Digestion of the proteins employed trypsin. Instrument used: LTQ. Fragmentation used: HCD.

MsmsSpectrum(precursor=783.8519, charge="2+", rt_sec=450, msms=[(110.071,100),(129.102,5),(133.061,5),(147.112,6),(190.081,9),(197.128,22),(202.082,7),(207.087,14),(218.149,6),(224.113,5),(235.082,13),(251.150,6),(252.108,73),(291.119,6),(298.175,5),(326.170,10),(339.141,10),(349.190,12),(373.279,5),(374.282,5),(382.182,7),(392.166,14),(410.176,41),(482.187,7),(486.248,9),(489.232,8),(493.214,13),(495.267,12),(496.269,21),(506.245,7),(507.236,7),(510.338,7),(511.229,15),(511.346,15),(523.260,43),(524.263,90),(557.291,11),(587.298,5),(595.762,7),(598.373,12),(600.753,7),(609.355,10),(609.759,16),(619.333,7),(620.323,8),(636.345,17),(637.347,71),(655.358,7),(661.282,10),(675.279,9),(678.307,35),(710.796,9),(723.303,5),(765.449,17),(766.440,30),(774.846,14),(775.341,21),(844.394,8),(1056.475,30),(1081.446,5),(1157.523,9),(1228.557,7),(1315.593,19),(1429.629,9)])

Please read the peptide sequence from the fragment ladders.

The neutral mass is 1565.689 Da for the 2+ precursor at m/z 783.8519.

y ladder as read from the C-terminus, with water plus a proton (19.018) as the base:
y1 147.112: +128.094 = K
y2 218.149: +71.037 = A
y3 349.190: +131.041 = M
y4 486.248: +137.058 = H
y5 587.298: +101.050 = T
y7 844.394: +257.096 = a gap consistent with C(+57.02) + P, or E + Q
y9 1056.475: +212.081 = a gap consistent with D + P
y10 1157.523: +101.048 = T
y11 1228.557: +71.034 = A
y12 1315.593: +87.036 = S
y13 1429.629: +114.036 = N
What is left from the last y ion to MH+: 137.07 = H

Reading from the N-terminal end, the b series starts at a proton (1.007):
b2 252.108: +251.101 = a gap consistent with H + N
b3 339.141: +87.033 = S
b4 410.176: +71.035 = A
b5 511.229: +101.053 = T
b7 723.303: +212.074 = a gap consistent with D + P
b ion 1081.446: +358.143 = an unresolved gap

These steps get as far as HNSAT[gap 212.074][gap 257.096]THMAK, leaving the gaps open.

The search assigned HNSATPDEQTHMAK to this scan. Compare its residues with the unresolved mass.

PD weighs 212.080, for the gap of 212.074.
EQ weighs 257.101, for the gap of 257.096.
Calculated mass 1565.689 Da; observed 1565.689 Da.

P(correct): 0.99
Fragment annotation: 110.071: imm H; 129.102: y1-H2O; 147.112: y1; 202.082: int(NS); 218.149: y2; 224.113: a2; 235.082: b2-NH3; 252.108: b2; 339.141: b3; 349.190: y3; 382.182: a4; 392.166: b4-H2O; 410.176: b4; 486.248: y4; 493.214: b5-H2O; 511.229: b5; 587.298: y5; 600.753: b11-H2O++; 609.759: b11++; 675.279: b12++; 710.796: b13++; 723.303: b7; 774.846: parent-H2O++; 775.341: parent-NH3++; 844.394: y7; 1056.475: y9; 1081.446: b10; 1157.523: y10; 1228.557: y11; 1315.593: y12; 1429.629: y13